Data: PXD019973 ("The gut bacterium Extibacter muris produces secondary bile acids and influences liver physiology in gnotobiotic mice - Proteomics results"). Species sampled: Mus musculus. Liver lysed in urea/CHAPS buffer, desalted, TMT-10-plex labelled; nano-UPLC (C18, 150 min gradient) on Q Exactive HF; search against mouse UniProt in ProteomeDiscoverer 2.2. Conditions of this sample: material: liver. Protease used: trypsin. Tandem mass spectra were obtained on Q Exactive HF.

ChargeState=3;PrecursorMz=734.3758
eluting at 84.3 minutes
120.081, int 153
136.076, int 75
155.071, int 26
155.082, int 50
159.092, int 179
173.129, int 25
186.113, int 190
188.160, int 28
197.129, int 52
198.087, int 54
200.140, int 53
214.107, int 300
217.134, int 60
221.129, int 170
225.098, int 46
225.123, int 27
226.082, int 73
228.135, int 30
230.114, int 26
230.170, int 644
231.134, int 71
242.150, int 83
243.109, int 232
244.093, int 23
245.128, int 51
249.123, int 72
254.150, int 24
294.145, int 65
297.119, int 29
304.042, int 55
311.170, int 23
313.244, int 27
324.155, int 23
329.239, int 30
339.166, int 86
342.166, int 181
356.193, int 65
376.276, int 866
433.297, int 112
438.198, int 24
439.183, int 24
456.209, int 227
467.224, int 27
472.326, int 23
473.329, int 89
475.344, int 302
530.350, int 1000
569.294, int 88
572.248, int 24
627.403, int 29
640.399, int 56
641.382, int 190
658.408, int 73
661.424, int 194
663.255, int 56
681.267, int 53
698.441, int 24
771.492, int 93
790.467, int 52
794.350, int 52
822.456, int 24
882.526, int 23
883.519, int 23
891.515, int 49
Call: TFGC[+57.0215]GSAIASSSLATEWVK[+229.1629] (0.90)
Mods: carbamidomethylation on C4 and a TMT 6/10/11-plex tag on K19 | Molecular formula: C94[13C]4H154N23[15N]O31S | Matched intensity: 39% | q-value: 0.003 | From protein: Iron-sulfur cluster assembly enzyme ISCU (Iscu, Q9D7P6) | Organism: Mus musculus | Observed mass: 2200.106 Da
Fragment assignments: 120.081: imm(F), 159.092: imm(W), 221.129: a(2), 230.170: cleaved tag, 249.123: b(2), 376.276: y(1), 475.344: y(2), 661.424: y(3), 663.255: b(7)-H2O, 681.267: b(7), 790.467: y(4), 794.350: b(8), 891.515: y(5)